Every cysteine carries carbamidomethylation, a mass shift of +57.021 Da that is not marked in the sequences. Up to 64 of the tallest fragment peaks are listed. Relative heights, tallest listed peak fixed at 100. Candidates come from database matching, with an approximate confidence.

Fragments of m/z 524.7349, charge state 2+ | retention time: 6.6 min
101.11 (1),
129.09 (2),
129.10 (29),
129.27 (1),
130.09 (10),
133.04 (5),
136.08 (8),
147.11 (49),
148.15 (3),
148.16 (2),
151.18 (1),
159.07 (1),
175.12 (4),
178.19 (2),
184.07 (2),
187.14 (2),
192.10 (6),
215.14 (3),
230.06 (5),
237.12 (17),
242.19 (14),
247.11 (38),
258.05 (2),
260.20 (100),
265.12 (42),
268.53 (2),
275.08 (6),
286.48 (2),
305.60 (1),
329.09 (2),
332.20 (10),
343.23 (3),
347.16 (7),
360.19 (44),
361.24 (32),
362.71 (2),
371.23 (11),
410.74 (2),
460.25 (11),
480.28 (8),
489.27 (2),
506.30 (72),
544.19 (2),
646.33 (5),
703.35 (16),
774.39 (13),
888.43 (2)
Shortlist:
1) CNAGWIGDR [90%]
PTMs: only the fixed ones | Formula: C43H65N15O14S | Calculated monoisotopic mass: 1047.4556 Da | Bond coverage: 7 of 8 | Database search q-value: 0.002
Annotated peaks: a1 at 133.04, y1 at 175.12, b2-NH3 at 258.05, b2 at 275.08, b3-NH3 at 329.09, y3 at 347.16, y4 at 460.25, y5 at 646.33, y6 at 703.35, y7 at 774.39, y8 at 888.43

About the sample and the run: Proteins were digested with trypsin. Note that the instrument was Orbitrap Fusion Lumos.